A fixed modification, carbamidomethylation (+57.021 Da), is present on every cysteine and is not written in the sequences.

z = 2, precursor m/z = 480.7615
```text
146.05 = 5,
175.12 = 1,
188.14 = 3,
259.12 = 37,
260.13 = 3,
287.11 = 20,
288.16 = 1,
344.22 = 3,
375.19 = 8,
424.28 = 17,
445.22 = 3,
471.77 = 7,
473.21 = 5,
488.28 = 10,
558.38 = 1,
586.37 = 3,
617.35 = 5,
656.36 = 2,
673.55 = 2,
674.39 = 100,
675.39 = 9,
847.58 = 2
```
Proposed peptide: none found
Precursor neutral mass: 959.508 Da

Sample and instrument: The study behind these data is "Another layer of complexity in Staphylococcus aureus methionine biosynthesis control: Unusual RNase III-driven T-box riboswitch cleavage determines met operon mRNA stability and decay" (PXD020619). The sample comes from Staphylococcus aureus subsp. aureus str. Newman. The peptides result from digestion with trypsin. Note that fragmentation was by CID. Fragment tolerance: 0.5 m/z.